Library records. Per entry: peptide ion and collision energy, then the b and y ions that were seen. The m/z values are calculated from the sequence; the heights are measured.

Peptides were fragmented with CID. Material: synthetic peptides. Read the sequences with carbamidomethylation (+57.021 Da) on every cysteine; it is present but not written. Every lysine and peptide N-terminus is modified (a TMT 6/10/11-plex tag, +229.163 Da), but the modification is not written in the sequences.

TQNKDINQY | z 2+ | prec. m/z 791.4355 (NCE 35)
331.218	3	b1
459.276	3	b2
465.792	6	b4^2+
523.306	100	b5^2+
573.319	3	b3
579.848	17	b6^2+
636.869	27	b7^2+
700.899	41	b8^2+
930.577	2	b4
1009.552	4	y6
1045.604	9	b5
1123.594	4	y7
1158.688	5	b6
1251.653	3	y8
1272.731	4	b7

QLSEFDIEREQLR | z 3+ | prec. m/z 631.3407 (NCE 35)
288.203	2	y2
351.206	15	y5^2+
358.229	5	b1
416.262	7	y3
471.313	5	b2
472.270	100	y7^2+
529.783	2	y8^2+
545.304	7	y4
558.345	5	b3
603.317	38	y9^2+
667.839	1	y10^2+
674.359	5	b9^2+
687.387	26	b4
701.405	1	y5
711.355	5	y11^2+
738.880	9	b10^2+
767.897	11	y12^2+
802.910	22	b11^2+
834.456	3	b5
859.452	24	b12^2+
943.532	1	y7
949.483	49	b6
1062.567	2	b7
1191.609	5	b8

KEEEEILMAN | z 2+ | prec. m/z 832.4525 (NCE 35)
552.303	20	b5^2+
587.428	3	b1
608.845	44	b6^2+
665.387	100	b7^2+
690.349	1	y6
716.471	5	b2
730.907	87	b8^2+
766.426	59	b9^2+
845.513	2	b3
974.556	2	b4
1103.599	5	b5
1216.682	6	b6
1329.767	5	b7
1460.807	1	b8

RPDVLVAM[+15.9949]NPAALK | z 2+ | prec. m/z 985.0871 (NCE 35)
376.276	100	y1
386.271	38	b1
489.360	25	y2
530.805	25	y8^2+
560.397	25	y3
598.351	100	b3
669.874	12	b10^2+
697.419	25	b4
728.487	62	y5
740.911	12	b12^2+
797.453	25	b13^2+
810.503	25	b5
842.530	62	y6
909.572	50	b6
1060.602	25	y8
1127.644	12	b8
1241.687	25	b9
1272.755	12	y10
1371.823	50	y11
1583.903	25	y13
1593.898	50	b13